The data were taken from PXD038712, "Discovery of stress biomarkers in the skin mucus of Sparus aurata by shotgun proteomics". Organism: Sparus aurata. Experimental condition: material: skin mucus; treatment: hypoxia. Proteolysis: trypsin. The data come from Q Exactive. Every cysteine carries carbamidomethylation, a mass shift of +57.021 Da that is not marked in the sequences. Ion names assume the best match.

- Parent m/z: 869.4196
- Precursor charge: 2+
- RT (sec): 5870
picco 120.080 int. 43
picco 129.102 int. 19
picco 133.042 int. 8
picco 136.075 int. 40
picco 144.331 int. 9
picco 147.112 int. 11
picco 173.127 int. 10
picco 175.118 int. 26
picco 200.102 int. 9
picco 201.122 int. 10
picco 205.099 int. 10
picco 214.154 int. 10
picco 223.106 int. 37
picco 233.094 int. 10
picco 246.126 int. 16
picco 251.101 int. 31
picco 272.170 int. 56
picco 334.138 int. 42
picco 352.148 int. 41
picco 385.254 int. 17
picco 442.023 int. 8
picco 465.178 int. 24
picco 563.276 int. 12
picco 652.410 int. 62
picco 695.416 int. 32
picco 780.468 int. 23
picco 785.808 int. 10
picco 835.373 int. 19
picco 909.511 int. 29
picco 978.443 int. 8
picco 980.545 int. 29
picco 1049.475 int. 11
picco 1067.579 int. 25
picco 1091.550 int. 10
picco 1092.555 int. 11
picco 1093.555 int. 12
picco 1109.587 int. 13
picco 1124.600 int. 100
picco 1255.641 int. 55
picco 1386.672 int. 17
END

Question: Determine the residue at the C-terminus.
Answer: R (arginine).

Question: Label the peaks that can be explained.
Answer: immonium Y (136.08) | y1 (175.12) | a2 (223.11) | b2-H2O (233.09) | b2 (251.10) | y2 (272.17) | b3-H2O (334.14) | b3 (352.15) | y3 (385.25) | b4-H2O (465.18) | y6 (652.41) | y7 (780.47) | y8 (909.51) | y9 (980.55) | y10 (1067.58) | y11 (1124.60) | y12 (1255.64) | y13 (1386.67)

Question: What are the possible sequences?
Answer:
1) SYTMMGSAEQPGLIPR | almost certain

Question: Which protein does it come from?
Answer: Kinesin family member 13B (KIF13B, A0A671XLT9), residues 115 to 130.

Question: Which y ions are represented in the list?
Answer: y1, y2, y3, y6, y7, y8, y9, y10, y11, y12 and y13.